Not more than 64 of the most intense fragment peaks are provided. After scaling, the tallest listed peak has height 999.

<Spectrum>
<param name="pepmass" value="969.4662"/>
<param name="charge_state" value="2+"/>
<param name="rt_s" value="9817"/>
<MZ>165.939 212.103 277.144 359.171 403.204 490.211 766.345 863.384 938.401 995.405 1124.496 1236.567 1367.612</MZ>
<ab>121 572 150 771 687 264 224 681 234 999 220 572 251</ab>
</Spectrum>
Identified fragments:
212.103 internal PN
359.171 internal PNF
403.204 y4
490.211 internal PNFM
766.345 y7
863.384 y16²⁺
938.401 y9
995.405 y10
1236.567 y12
1367.612 y13
Best hit: VIPNFMLQGGDFTDGNGR
Reliability: 90%
Runners-up: none close
PTMs: none
Monoisotopic mass: 1936.9101 Da
Mass error: +4.0 ppm
Matched intensity: 91%
Bond coverage: 7 of 17
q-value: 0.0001
Protein match: Peptidyl-prolyl cis-trans isomerase (THAPSDRAFT_29244, B8C7H9)

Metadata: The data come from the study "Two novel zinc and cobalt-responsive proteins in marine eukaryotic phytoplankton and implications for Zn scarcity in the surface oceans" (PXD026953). Sample details: organism: Thalassiosira pseudonana; strain: CCMP1335; material: whole cells; treatment: zinc added (no cobalt); time: log phase; medium: EDTA-buffered trace metal seawater medium. enzyme=trypsin. Instrument for these spectra: Q Exactive.